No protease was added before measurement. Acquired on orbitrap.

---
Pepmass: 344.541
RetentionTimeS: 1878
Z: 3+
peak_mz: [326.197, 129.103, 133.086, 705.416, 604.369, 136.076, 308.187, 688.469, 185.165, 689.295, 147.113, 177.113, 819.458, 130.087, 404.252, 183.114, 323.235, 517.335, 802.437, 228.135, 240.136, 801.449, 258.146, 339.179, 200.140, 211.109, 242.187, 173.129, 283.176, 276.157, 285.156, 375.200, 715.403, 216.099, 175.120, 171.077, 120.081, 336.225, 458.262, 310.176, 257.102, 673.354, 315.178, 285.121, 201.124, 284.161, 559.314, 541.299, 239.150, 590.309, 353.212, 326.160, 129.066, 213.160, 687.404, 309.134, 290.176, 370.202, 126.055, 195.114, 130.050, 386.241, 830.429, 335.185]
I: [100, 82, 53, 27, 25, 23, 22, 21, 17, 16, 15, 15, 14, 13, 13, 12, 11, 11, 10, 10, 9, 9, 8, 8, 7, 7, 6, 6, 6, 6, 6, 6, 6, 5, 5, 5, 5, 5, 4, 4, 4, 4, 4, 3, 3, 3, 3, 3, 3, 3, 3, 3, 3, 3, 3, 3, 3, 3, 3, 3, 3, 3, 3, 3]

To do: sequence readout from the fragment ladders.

Precursor record: m/z 344.541 | charge 3+ | neutral mass 1030.601 Da.

Take water plus a proton (19.018) as the start and read the y series from the C-terminus:
y1 147.113: +128.095 = K
y2 276.157: +129.044 = E
y3 404.252: +128.095 = K
y4 517.335: +113.083 = L/I
y5 604.369: +87.034 = S
y6 705.416: +101.047 = T
y7 819.458: +114.042 = N
Subtracting the last y ion from MH+: 212.15 = a gap consistent with L/I + V

These steps get as far as <212.15>NTSLKEK, leaving the gaps open. L stands for leucine or isoleucine, which have the same mass.

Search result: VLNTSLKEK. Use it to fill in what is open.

VL weighs 212.152, for the gap of 212.15.
Peptide mass: 1030.602 Da (calculated).

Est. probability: 0.99
Fragment matches: y(1)-H2O 129.103 | y(1)-NH3 130.087 | y(1) 147.113 | a(2) 185.165 | b(2) 213.160 | y(2)-H2O 258.146 | y(2) 276.157 | b(3)-NH3 310.176 | y(6) 2+ 353.212 | y(3)-H2O 386.241 | y(3) 404.252 | y(8)-NH3 2+ 458.262 | y(4) 517.335 | y(5) 604.369 | y(6)-H2O 687.404 | y(6) 705.416 | y(7)-H2O 801.449 | y(7)-NH3 802.437 | y(7) 819.458